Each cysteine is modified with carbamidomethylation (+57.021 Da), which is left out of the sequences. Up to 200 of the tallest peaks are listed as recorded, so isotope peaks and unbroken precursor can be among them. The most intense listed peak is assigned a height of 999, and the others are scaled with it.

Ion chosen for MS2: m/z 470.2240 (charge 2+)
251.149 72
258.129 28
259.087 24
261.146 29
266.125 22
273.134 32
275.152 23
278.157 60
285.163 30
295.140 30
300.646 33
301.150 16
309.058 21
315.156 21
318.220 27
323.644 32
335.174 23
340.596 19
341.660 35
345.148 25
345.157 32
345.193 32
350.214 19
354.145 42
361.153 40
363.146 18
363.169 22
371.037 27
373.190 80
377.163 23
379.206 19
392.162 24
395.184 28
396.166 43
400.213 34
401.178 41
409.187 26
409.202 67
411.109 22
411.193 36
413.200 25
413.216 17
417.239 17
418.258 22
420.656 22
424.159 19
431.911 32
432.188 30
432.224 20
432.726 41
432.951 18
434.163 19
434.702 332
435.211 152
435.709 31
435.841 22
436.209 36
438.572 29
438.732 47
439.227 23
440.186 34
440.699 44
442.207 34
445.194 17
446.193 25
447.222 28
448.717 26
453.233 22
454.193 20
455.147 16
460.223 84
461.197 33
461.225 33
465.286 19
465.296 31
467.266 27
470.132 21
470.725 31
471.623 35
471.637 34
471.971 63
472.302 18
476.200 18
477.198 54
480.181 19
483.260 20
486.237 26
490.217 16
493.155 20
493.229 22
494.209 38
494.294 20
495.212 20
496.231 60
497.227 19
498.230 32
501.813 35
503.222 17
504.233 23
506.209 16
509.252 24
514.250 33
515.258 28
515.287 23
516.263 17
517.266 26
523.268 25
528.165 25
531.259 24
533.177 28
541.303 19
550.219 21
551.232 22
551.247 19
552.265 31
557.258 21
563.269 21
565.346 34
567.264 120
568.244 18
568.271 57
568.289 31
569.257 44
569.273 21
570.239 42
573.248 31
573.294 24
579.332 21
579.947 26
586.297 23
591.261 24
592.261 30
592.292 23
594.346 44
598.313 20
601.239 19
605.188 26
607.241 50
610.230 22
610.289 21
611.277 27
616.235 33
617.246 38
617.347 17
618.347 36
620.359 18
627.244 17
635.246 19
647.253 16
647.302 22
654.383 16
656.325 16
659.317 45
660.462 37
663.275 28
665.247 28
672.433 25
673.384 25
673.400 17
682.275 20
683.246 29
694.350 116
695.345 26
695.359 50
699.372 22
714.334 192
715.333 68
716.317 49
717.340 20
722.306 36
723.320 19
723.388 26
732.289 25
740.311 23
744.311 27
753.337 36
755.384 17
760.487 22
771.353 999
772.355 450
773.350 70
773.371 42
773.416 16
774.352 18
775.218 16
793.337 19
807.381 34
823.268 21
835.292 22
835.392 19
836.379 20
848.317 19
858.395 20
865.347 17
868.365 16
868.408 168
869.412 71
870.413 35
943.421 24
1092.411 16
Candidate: APGFASMMK
Confidence in the match: 99%
PTMs: none | Formula: C41H66N10O11S2 | Theoretical neutral mass: 938.4354 Da | Error: -2.1 ppm | Share of listed intensity explained: 38% | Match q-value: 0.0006 | Precursor neutral mass: 938.433 Da | Residues the ladder does not order: none
Ions assigned: 278.157 is y2; 345.193 is a4; 363.169 is internal GFAS; 373.190 is b4; 392.162 is y3-NH3; 409.187 is y3; 434.702 is y8²⁺; 460.223 is internal PGFAS; 461.225 is internal PGFAS 13C; 496.231 is y4; 531.259 is b6; 567.264 is y5; 568.271 is y5 13C; 569.273 is y5 13C2; 591.261 is internal PGFASM; 714.334 is y6; 715.333 is y6 13C; 753.337 is y7-H2O; 771.353 is y7; 772.355 is y7 13C; 793.337 is b8; 868.408 is y8; 869.412 is y8 13C; 870.413 is y8 13C2

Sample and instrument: The material is from Adineta vaga. Experimental condition: material: whole animal soluble protein extract. Peptides were produced with trypsin as the protease. Acquired on timsTOF Pro.